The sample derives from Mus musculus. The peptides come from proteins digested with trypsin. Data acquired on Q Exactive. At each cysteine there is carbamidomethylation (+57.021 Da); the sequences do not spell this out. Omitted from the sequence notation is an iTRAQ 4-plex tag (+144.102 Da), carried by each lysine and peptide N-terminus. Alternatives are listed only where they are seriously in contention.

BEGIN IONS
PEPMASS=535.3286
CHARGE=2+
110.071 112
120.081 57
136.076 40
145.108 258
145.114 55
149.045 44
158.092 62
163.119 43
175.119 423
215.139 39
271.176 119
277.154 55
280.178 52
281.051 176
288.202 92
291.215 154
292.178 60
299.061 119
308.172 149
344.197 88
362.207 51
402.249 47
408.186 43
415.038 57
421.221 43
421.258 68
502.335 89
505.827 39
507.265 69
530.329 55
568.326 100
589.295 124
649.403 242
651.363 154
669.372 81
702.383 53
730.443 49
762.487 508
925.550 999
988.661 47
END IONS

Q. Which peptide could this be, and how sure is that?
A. YLFTLIR
Confidence: near certain

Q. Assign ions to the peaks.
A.
mz,ion
120.08,F immonium
136.08,Y immonium
145.11,whole tag
158.09,y1-17
175.12,y1
215.14,int TL
271.18,y2-17
280.18,a1
288.20,y2
308.17,b1
344.20,int LFT-18
362.21,int LFT
421.26,b2
502.34,y4
568.33,b3
649.40,y5
651.36,b4-18
669.37,b4
762.49,y6

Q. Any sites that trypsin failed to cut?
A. No site was missed.